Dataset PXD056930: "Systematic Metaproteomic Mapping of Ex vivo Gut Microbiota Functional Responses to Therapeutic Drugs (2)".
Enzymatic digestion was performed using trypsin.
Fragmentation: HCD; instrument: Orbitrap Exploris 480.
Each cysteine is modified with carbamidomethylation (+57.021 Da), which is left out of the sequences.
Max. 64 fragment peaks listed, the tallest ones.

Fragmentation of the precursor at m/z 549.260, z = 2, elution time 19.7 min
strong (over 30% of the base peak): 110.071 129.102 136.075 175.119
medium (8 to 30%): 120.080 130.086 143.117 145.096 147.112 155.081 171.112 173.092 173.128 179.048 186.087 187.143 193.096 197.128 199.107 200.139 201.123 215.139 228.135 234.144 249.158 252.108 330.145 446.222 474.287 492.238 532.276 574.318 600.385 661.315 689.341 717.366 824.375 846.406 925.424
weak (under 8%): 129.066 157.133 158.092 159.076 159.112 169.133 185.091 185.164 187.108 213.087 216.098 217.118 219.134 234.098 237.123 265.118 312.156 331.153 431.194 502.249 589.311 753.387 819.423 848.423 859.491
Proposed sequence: GGHEQDWIR [99%]
Molecular formula: C47H68N16O15
Calculated monoisotopic mass: 1096.5050 Da
Intensity explained: 23%
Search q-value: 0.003
Measured neutral mass: 1096.505 Da
Fragment assignments: y1 at 175.119, y3 at 474.287, y4 at 589.311, y5 at 717.366, y6 at 846.406, y7^2 at 492.238, b3 at 252.108, y1-NH3 at 158.092, b3-H2O at 234.098, Imm-H at 110.071